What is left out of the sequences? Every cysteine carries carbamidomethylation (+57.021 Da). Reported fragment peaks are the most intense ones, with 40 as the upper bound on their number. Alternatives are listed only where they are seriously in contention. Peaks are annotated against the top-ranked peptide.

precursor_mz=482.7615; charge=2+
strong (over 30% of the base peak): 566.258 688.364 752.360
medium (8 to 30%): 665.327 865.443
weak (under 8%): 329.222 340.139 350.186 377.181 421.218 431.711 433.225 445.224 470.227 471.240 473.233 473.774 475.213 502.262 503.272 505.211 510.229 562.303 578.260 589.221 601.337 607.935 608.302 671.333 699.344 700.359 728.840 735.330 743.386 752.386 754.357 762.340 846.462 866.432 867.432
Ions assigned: 377.181: y3-H2O; 433.225: y8++; 502.262: y5-CH4SO; 566.258: y5; 665.327: y6; 688.364: y7-CH4SO; 699.344: b7-H2O; 735.330: y7-NH3; 752.360: y7; 865.443: y8
Best candidate: VLSVGNM(+15.99)TK
Confidence in the match: 99%
Could also be: none
Modifications: oxidation on M7 | Calculated mass: 963.5059 Da | Mass error: +2.6 ppm | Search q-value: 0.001 | Protein's organism: Candidatus Lokiarchaeum | Order not shown by the fragments: G5-K9

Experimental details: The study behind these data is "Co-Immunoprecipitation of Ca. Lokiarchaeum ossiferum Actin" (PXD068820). The sample was sourced from Candidatus Lokiarchaeum ossiferum. The sample: material: formaldehyde-crosslinked cell lysate; treatment: anti-Lokiactin antibody pull-down; extract: immunoprecipitation, on-bead digest. Proteins were cut into peptides with trypsin. The mass spectrometer used for acquisition was timsTOF HT.